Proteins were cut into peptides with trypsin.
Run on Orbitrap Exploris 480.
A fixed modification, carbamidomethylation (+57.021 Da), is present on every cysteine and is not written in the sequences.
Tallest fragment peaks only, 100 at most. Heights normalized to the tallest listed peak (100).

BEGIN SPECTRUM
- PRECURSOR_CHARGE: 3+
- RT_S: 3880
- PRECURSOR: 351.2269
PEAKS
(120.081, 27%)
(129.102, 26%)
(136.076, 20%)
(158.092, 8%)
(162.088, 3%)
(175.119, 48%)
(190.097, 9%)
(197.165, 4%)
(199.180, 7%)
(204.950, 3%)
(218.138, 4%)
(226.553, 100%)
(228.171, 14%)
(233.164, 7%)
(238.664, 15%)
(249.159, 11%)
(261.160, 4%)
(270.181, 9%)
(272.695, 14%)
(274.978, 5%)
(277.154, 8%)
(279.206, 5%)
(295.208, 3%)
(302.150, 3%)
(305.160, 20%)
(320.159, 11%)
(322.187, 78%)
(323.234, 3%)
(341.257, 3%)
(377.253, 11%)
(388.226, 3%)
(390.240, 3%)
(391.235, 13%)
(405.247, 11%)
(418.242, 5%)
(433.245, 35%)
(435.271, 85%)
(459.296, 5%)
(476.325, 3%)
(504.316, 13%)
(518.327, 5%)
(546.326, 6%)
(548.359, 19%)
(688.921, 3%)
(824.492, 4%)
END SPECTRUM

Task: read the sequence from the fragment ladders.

Precursor neutral mass is 1050.659 Da (m/z 351.2269, charge state 3+).

Series: y; read from: C-terminus; start: water plus a proton (19.018):
y1 175.119: +156.101 = R
y2 322.187: +147.068 = F
y3 435.271: +113.084 = L/I
y4 548.359: +113.088 = L/I
y6 824.492: +276.133 = maybe L/I + Y; order not shown
From the final y ion to the full peptide (MH+): 227.17 = maybe K + V; order not shown

b-ion ladder, read starting at the N-terminus, from a single proton (1.007):
b2 228.171: +227.164 = maybe K + V; order not shown
b3 391.235: +163.064 = Y
b4 504.316: +113.081 = L/I

From these steps alone: <gap 227.164>YLLLFR. L stands for leucine or isoleucine, which have the same mass.

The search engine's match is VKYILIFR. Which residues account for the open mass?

- VK: calculated 227.163, observed 227.164
Its calculated mass is 1050.659 Da, and the precursor gives 1050.659.

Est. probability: 99%
What each peak is:
175.119 → y1
322.187 → y2
435.271 → y3
218.138 → y3²⁺
548.359 → y4
824.492 → y6
228.171 → b2
391.235 → b3
504.316 → b4
158.092 → y1-NH3
305.160 → y2-NH3
418.242 → y3-NH3
476.325 → a4
233.164 → int. IF-CO
249.159 → int. YI-CO
261.160 → int. IF
277.154 → int. YI
390.240 → int. YIL
405.247 → int. KYI
120.081 → imm(F)
136.076 → imm(Y)